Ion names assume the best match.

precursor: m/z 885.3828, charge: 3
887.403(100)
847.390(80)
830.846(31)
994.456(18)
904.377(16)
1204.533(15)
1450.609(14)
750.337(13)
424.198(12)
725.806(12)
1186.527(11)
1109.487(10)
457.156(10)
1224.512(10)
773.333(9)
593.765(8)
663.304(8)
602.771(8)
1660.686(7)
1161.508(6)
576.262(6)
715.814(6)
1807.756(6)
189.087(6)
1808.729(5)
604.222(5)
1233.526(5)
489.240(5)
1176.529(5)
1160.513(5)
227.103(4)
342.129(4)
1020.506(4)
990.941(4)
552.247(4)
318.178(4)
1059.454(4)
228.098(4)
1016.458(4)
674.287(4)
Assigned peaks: 318.18 -> y3 +GNK, 489.24 -> y5 +GN, 663.30 -> y7 +SS, 750.34 -> y8 +S, 847.39 -> y9 +P, 424.20 -> y9 2+, 994.46 -> y10 +F, 1109.49 -> y11 +D, 1224.51 -> y12 +D, 1450.61 -> y14 +PE, 725.81 -> y14 2+, 990.94 -> y19 2+, 1059.45 -> y20 2+ +H, 1161.51 -> y22 2+ +GF, 1233.53 -> y24 2+ +GS, 189.09 -> b2 +TS, 674.29 -> b7, 1016.46 -> b10 +REG, 552.25 -> b11 2+ +S, 1204.53 -> b12 +T, 602.77 -> b12 2+, 715.81 -> b14 2+ +PE, 773.33 -> b15 2+ +D, 1660.69 -> b16 +D, 830.85 -> b16 2+, 1807.76 -> b17 +F, 904.38 -> b17 2+, 228.10 -> b3-H2O, 1186.53 -> b12-H2O, 593.77 -> b12-H2O 2+, 227.10 -> int. PE, 342.13 -> int. PED, 457.16 -> int. PEDD, 604.22 -> int. PEDDF
Interpretation: TSGSGFHREGSTPEDDFPSSSGNGNK [0.99]
Modifications: none | Monoisotopic mass: 2653.1277 Da | Bonds covered: 15 of 25 | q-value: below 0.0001 | From protein: Pre-mRNA-splicing regulator WTAP (Wtap, Q9ER69) | Residues the ladder does not order: T1-S2, G3-S4, G5-F6, R8-G10, P13-E14, G22-N23, G24-K26

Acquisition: The biological material was derived from Mus musculus. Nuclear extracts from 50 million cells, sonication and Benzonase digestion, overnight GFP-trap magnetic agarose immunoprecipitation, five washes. Experimental condition: material: nuclear extract; extract: GFP-trap immunoprecipitate. The proteins had been digested by trypsin. Peptides were fragmented with HCD and the spectra were recorded on Q Exactive HF-X.